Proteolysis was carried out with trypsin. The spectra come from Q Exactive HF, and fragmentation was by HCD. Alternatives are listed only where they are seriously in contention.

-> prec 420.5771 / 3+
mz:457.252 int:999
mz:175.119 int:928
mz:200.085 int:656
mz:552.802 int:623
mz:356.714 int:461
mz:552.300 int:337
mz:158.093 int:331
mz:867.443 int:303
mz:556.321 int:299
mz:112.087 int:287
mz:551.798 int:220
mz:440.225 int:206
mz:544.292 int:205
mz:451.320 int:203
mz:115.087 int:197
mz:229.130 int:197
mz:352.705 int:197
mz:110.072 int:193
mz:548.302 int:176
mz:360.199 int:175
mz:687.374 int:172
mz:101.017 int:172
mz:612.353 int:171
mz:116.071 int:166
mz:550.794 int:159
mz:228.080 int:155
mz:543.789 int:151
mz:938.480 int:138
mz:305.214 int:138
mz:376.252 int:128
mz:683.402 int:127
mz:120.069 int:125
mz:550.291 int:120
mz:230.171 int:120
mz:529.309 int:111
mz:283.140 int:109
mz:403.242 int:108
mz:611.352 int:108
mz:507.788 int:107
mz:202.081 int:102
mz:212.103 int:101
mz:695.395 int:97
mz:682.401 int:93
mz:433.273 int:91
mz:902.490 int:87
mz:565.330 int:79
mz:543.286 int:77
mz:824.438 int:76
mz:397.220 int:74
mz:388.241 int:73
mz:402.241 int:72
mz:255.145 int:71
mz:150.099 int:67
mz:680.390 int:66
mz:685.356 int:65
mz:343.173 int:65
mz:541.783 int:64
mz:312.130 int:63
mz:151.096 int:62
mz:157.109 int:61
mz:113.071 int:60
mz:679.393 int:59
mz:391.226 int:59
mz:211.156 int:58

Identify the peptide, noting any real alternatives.
[TMTpro]-AGDRVPGGAR (very strong)

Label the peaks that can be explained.
112.087 is Imm-R-NH3; 157.109 is y(1)-H2O; 158.093 is y(1)-NH3; 175.119 is y(1); 212.103 is PGG internal; 229.130 is y(5)++; 283.140 is PGGA internal; 305.214 is intact tag; 343.173 is y(4)-NH3; 352.705 is b(4)++; 356.714 is y(7)++; 360.199 is y(4); 376.252 is b(1); 402.241 is b(5)++; 433.273 is b(2); 440.225 is y(5)-NH3; 457.252 is y(5); 507.788 is b(8)++; 548.302 is b(3); 556.321 is y(6); 687.374 is b(4)-NH3; 695.395 is y(7)-NH3; 867.443 is y(9)-NH3